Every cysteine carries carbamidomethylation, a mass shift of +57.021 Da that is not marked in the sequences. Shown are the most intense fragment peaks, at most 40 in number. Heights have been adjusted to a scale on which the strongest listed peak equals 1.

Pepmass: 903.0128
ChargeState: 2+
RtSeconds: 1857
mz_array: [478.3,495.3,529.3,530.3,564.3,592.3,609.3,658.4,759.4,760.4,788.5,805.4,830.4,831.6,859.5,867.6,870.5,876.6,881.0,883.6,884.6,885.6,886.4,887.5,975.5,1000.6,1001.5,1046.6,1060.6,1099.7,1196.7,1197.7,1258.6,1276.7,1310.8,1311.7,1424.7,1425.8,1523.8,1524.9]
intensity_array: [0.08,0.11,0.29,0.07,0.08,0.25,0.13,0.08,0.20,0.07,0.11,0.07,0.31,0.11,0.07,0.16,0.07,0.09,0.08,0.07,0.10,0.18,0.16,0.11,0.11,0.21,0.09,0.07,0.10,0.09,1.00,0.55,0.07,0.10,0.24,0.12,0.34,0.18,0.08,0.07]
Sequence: PALVNNPVVAATEPSVVK
P(correct): 0.99
Mods: none; Molecular formula: C81H137N21O25; Explained intensity: 82%; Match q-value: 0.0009; Protein: Serine protease Rv3671c (Rv3671c, P9WHR9); Protein positions: 189-206; Species: Mycobacterium tuberculosis; Measured neutral mass: 1804.011 Da; Termini: one end was not made by the enzyme; Residues the ladder does not order: P1-L3, V9-A10, P14-K18
Peak labels: y(12) at 1196.7; y(12) 13C at 1197.7; y(14) at 1424.7; y(8) at 830.4; y(5) at 529.3; b(6)-NH3 at 592.3; y(13) at 1310.8; y(10) at 1000.6; y(7) at 759.4; y(14) 13C at 1425.8; b(6) at 609.3; y(13) 13C at 1311.7; b(5) at 495.3; b(10) at 975.5; b(8)-NH3 at 788.5; y(8) 13C at 831.6; b(13) at 1276.7; y(10) 13C at 1001.5; y(11) at 1099.7; y(15) at 1523.8; y(6) at 658.4; b(5)-NH3 at 478.3; b(8) at 805.4; b(11) at 1046.6; y(5) 13C at 530.3; y(9)-H2O at 883.6; b(13)-H2O at 1258.6; y(15) 13C at 1524.9; y(7) 13C at 760.4

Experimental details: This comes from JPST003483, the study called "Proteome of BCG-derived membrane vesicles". Origin (species): Mycobacterium tuberculosis variant bovis BCG. Sample conditions: strain: BCG; material: membrane vesicles; extract: SDS-PAGE in-gel tryptic digest. Protease: trypsin. The instrument used was LTQ Orbitrap Velos Pro. Low-resolution MS/MS; allow 0.5 m/z on fragment masses.